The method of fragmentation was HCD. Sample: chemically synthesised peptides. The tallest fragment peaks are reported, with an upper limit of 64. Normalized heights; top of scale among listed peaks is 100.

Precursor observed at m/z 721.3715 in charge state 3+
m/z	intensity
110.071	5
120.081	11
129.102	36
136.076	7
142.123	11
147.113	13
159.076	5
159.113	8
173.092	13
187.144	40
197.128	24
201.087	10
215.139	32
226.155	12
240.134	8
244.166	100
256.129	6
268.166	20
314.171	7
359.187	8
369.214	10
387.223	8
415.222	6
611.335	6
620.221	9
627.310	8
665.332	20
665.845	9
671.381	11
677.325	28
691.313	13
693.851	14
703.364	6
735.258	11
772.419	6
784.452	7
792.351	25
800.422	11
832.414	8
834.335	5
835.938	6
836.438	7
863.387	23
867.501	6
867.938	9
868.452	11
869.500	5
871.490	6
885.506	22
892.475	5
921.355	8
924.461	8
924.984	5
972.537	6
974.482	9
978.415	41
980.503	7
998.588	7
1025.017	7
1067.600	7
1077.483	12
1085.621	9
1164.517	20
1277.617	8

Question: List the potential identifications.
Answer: ITATLEKQISVDADGNFDPK (almost certain)

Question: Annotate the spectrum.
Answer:
- 120.081: immonium F
- 129.102: y1-H2O+
- 147.113: y1+
- 173.092: TA internal
- 187.144: a2+
- 197.128: b2-H2O+
- 215.139: b2+
- 226.155: y2-H2O+
- 244.166: y2+
- 268.166: b3-H2O+
- 369.214: b4-H2O+
- 387.223: b4+
- 415.222: ATLE internal
- 611.335: b6-H2O+
- 677.325: y6+
- 792.351: y7+
- 863.387: y8+
- 867.501: b8-H2O+
- 885.506: b8+
- 974.482: y18++
- 978.415: y9+
- 998.588: b9+
- 1025.017: y19++
- 1067.600: b10-H2O+
- 1077.483: y10+
- 1085.621: b10+
- 1164.517: y11+

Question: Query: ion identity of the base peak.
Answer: m/z 244.166 corresponds to y2+, i.e. the last 2 residues (PK), charge 1+.

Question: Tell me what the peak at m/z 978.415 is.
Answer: m/z 978.415 is identified as y9+, representing the last 9 residues (DADGNFDPK), charge 1+.

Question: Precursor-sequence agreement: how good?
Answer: Theoretical m/z = 721.3707, thus error = +1.1 ppm.